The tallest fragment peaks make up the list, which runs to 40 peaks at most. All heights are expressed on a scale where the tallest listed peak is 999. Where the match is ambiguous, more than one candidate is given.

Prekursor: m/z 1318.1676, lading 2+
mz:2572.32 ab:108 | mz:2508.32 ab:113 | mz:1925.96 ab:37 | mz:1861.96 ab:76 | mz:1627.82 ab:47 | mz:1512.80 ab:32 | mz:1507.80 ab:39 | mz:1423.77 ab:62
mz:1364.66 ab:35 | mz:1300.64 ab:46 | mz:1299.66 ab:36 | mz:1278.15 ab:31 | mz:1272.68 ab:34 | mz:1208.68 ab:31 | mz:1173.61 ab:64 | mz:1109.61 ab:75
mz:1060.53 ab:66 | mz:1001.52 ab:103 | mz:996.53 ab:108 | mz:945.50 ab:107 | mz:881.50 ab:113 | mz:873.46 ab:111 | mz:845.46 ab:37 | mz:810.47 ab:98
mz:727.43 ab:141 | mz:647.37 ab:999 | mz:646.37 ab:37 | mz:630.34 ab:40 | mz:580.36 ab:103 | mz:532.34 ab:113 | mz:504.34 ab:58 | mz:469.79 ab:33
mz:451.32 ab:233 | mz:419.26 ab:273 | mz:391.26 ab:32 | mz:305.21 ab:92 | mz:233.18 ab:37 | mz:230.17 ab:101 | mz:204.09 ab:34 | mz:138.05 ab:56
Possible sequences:
1. (tmtpro)-NLDPEQM(ox)SQVLDAM(ox)FEK(tmtpro)	99%
PTMs: a TMTpro tag on the N-terminus, oxidation on M7, oxidation on M14 and a TMTpro tag on K17
Formula: C101[13C]14H185N23[15N]4O38S2
Theoretical neutral mass: 2634.3166 Da
Bond coverage: 12 of 16
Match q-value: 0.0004
Species: Mus musculus
Neutral mass: 2634.321 Da
Stretches of unproven order: P4-E5, M7-Q9, A13-M14
Explained peaks:
mz:2572.32 ab:108 ? | mz:2508.32 ab:113 ? | mz:1925.96 ab:37 ? | mz:1861.96 ab:76 ? | mz:1627.82 ab:47 ? | mz:1512.80 ab:32 ? | mz:1507.80 ab:39 ? | mz:1423.77 ab:62 y10-CH4SO+
mz:1364.66 ab:35 ? | mz:1300.64 ab:46 ? | mz:1299.66 ab:36 ? | mz:1278.15 ab:31 ? | mz:1272.68 ab:34 y8+ | mz:1208.68 ab:31 y8-CH4SO+ | mz:1173.61 ab:64 y7+ | mz:1109.61 ab:75 y7-CH4SO+
mz:1060.53 ab:66 y6+ | mz:1001.52 ab:103 b6+ | mz:996.53 ab:108 y6-CH4SO+ | mz:945.50 ab:107 y5+ | mz:881.50 ab:113 y5-CH4SO+ | mz:873.46 ab:111 b5+ | mz:845.46 ab:37 a5+ | mz:810.47 ab:98 y4-CH4SO+
mz:727.43 ab:141 y3+ | mz:647.37 ab:999 b3+ | mz:646.37 ab:37 ? | mz:630.34 ab:40 b3-NH3+ | mz:580.36 ab:103 y2+ | mz:532.34 ab:113 b2+ | mz:504.34 ab:58 a2+ | mz:469.79 ab:33 ?
mz:451.32 ab:233 y1+ | mz:419.26 ab:273 b1+ | mz:391.26 ab:32 a1+ | mz:305.21 ab:92 whole tag | mz:233.18 ab:37 ? | mz:230.17 ab:101 ? | mz:204.09 ab:34 ? | mz:138.05 ab:56 ?

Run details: Species: Mus musculus. Experimental condition: strain: C57BL/6J; genotype: wild type; mixed in run: ages 6, 15, 24 and 30 months. Proteins were subjected to digestion with trypsin. Run on Orbitrap Fusion Lumos.